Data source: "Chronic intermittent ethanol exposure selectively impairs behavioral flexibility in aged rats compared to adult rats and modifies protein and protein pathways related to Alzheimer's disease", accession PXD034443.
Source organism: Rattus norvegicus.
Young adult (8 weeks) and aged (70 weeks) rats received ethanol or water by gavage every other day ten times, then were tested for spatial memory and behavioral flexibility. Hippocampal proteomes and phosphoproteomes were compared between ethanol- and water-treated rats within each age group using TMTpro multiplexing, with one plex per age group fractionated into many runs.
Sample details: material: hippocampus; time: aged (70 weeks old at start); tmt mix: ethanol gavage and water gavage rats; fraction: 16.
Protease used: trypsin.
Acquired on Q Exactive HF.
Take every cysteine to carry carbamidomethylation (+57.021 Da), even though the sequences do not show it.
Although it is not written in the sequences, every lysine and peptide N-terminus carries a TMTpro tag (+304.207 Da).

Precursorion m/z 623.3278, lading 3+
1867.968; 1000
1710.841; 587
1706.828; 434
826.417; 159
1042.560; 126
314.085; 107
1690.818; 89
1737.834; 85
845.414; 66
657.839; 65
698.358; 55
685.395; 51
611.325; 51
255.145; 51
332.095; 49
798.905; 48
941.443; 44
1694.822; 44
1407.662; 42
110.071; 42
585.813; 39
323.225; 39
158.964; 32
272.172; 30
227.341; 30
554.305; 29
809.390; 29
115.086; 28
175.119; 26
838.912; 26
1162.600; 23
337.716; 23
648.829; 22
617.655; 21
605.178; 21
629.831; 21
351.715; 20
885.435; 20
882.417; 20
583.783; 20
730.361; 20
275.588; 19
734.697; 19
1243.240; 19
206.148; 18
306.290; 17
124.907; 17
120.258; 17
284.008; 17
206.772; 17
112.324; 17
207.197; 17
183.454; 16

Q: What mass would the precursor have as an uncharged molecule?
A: 1866.962 Da. Working: subtract the proton mass 1.00728 from the m/z, then multiply by 3.

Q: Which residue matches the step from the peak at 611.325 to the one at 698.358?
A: Gap 87.033: serine (S), residue mass 87.032.

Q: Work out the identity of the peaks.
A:
175.12 y(1)+ +R
272.17 y(2)+ +P
554.31 y(6)+
611.33 y(7)+ +G
698.36 y(8)+ +S
826.42 y(9)+ +Q
941.44 y(10)+ +D
583.78 y(12)++ +PQ
1407.66 y(15)+ +GPS
351.72 b(4)++
1042.56 b(7)+ +PQD
585.81 b(8)++ +Q
657.84 b(10)++ +SG
798.91 b(14)++
255.15 y(2)-NH3+
809.39 y(9)-NH3+
685.40 b(4)-NH3+
648.83 b(10)-H2O++
838.91 b(15)-NH3++
617.66 p-NH3+++
1867.97 p+

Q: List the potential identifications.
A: RGPSPQDQSGPGGAPR
Posterior probability: 99%